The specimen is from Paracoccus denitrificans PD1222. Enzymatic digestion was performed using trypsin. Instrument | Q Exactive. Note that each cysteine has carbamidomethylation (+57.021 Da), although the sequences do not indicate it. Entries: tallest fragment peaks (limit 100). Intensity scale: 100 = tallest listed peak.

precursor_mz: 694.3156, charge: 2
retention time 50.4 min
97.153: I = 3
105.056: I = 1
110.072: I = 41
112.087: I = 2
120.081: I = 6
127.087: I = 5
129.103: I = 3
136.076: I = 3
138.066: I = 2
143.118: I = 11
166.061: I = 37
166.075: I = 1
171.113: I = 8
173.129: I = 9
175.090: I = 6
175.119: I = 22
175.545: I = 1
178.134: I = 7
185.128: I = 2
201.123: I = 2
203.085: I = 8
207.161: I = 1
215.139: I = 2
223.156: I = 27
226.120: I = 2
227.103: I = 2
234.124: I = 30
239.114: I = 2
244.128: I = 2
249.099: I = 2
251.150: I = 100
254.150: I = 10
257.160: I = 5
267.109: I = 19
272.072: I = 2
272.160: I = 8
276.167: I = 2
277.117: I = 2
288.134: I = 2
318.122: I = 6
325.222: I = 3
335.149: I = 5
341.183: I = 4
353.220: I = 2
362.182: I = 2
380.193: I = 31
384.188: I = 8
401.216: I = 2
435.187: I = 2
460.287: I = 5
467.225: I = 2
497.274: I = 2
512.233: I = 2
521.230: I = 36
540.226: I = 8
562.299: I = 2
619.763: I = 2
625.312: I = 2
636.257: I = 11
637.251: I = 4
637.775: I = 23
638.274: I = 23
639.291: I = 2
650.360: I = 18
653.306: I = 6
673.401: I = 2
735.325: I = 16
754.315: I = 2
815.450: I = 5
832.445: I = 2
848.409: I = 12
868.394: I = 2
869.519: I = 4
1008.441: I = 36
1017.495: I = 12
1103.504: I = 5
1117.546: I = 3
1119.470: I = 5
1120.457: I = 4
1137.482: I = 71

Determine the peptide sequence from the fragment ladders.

The neutral mass calculated from the precursor m/z 694.3156 and charge 2+ is 1386.617 Da.

y series (read from the C-terminus; start 19.018, water plus a proton):
y1 175.119: +156.101 = R
y2 335.149: +160.030 = C(+57.02)
y3 521.230: +186.081 = W
y4 636.257: +115.027 = D
y5 735.325: +99.068 = V
y6 848.409: +113.084 = L/I
y7 1008.441: +160.032 = C(+57.02)
y8 1137.482: +129.041 = E
From the last y ion to the whole peptide (MH+): 250.14 = possibly H + L/I

b ions: N-terminus first, starting mass one proton (1.007):
b2 251.150: +250.143 = possibly H + L/I
b3 380.193: +129.043 = E
b4 540.226: +160.033 = C(+57.02)
b5 653.306: +113.080 = L/I

What the steps support is [250.143 Da]ECLVDWCR; they leave the rest open. L stands for leucine or isoleucine, which have the same mass.

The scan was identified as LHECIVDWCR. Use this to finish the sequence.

250.143: LH, 250.143 by calculation
Its calculated mass is 1386.617 Da, and the precursor gives 1386.617.

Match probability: 99%
Ions assigned: 110.07 [immonium H]; 112.09 [immonium R-NH3]; 175.12 [y1]; 223.16 [a2]; 239.11 [int. HE-CO]; 249.10 [int. HE-H2O]; 251.15 [b2]; 267.11 [int. HE]; 318.12 [y2-NH3]; 335.15 [y2]; 362.18 [b3-H2O]; 380.19 [b3]; 512.23 [a4]; 521.23 [y3]; 540.23 [b4]; 625.31 [a5]; 636.26 [y4]; 637.78 [y9++]; 638.27 [y9++ iso1]; 653.31 [b5]; 735.33 [y5]; 848.41 [y6]; 1008.44 [y7]; 1119.47 [y8-H2O]; 1120.46 [y8-NH3]; 1137.48 [y8]